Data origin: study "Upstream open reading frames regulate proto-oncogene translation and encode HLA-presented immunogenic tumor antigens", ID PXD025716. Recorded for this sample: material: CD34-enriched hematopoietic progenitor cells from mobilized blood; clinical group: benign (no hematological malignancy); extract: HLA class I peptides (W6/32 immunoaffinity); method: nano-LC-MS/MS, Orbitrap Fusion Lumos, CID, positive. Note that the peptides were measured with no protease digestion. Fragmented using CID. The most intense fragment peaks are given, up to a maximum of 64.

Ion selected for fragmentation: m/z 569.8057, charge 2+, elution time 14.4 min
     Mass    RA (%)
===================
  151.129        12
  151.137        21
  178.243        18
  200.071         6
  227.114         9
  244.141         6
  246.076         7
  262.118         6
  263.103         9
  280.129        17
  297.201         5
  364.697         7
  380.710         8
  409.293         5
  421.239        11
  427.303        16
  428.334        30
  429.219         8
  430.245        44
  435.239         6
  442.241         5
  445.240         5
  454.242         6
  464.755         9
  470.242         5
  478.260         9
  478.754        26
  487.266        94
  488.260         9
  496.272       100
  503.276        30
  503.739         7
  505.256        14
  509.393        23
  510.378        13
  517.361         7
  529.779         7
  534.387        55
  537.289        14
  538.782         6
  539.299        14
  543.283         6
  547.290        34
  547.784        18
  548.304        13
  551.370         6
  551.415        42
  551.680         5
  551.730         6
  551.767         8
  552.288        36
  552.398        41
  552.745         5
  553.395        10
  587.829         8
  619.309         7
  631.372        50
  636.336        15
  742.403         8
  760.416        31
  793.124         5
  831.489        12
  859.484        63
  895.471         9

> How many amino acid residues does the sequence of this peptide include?
The peptide has 9 residues.

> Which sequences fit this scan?
SRMKKEVNF (prob. 99%)

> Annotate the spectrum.
280.129 -> y_2, 636.336 -> y_5, 895.471 -> y_7, 244.141 -> b_2, 503.276 -> b_4, 631.372 -> b_5, 760.416 -> b_6, 380.710 -> b_6^2, 859.484 -> b_7, 430.245 -> b_7^2, 487.266 -> b_8^2, 262.118 -> y_2-H2O, 263.103 -> y_2-NH3, 619.309 -> y_5-NH3, 227.114 -> b_2-NH3, 742.403 -> b_6-H2O, 421.239 -> b_7-H2O^2, 478.260 -> b_8-H2O^2, 478.754 -> b_8-NH3^2, 831.489 -> a_7

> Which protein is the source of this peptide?
Outer kinetochore KNL1 complex subunit KNL1 (KNL1, Q8NG31), residues 219 to 227.

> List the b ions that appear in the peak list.
b2, b4, b5, b6, b7 and b8.

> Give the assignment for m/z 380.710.
m/z 380.710, ion b_6^2, the first 6 residues (SRMKKE), charge 2+.